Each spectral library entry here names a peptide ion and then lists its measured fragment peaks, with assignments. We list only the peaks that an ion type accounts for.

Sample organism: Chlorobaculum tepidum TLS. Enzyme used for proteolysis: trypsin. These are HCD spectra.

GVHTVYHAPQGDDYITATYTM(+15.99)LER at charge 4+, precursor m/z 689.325
209.103	21	int HA
294.156	26	b3
395.204	24	b4
500.283	22	y4-64
513.194	55	int PQGDD
545.775	18	b10(2+)
564.281	22	y4
601.330	59	y5-64
665.328	68	y5
680.308	26	b13-18(2+)
764.394	55	y6-64
770.844	99	b14(2+)
794.394	19	b7
828.393	48	y6
847.422	22	b8-18
865.437	100	b8
929.440	55	y7
936.476	40	y8-64
1000.478	22	y8
1037.528	42	y9-64
1083.513	21	y9-18
1101.525	36	y9
Reliability: 99%

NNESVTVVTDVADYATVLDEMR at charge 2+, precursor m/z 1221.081
212.067	16	b2-17
229.093	30	b2
306.160	31	y2
341.109	15	b3-17
358.136	43	b3
427.157	36	b4-18
428.142	11	b4-17
435.203	49	y3
445.169	10	b4
526.225	14	b5-18
550.230	17	y4
627.273	20	b6-18
663.313	27	y5
863.431	14	y7
1097.530	71	y9
1212.556	30	y10
1283.594	53	y11
1382.665	46	y12
1497.691	35	y13
1598.738	91	y14
1697.803	100	y15
1796.875	20	y16
1897.918	47	y17
Reliability: 99%

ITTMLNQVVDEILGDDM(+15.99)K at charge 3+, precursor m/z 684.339
187.144	14	a2
197.128	10	b2-18
215.102	10	int VD
215.139	18	b2
228.134	9	int LN
230.149	14	y2-64
243.108	10	int NQ
245.076	28	int DE
288.082	9	int GDD
294.148	33	y2
298.175	15	b3-18
342.177	11	int NQV
344.145	14	int VDE
345.176	10	y3-64
409.174	15	y3
429.216	10	b4-18
447.227	16	b4
517.225	62	y9-18(2+)
524.199	9	y4
560.310	14	b5
581.223	100	y5
630.309	42	y6-64
674.354	10	b6
694.307	66	y6
743.387	10	y7-64
785.389	9	b7-17
802.412	33	b7
807.390	17	y7
884.457	9	b8-17
901.481	14	b8
936.433	9	y8
987.462	27	y9-64
1051.460	24	y9
1086.530	16	y10-64
1150.530	23	y10
1244.619	9	b11
Reliability: 99%

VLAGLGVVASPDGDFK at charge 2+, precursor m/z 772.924
185.165	100	a2
213.159	87	b2
228.134	36	int GLG
242.150	31	int LAG
270.180	21	int LGV
284.196	19	b3
294.181	40	y2
313.224	20	a4
327.203	27	int GLGV
341.219	34	b4
385.136	33	int PDGD
466.228	25	y4
678.308	93	y6
765.341	63	y7
836.378	69	y8
935.447	59	y9
1091.537	73	y11
1332.688	26	y14
Reliability: 90%

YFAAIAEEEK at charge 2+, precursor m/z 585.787
258.145	12	y2-18
276.156	13	y2
283.144	100	a2
311.139	38	b2
382.176	18	b3
387.187	13	y3-18
405.198	13	y3
605.277	16	y5
860.443	13	y8
Reliability: 99%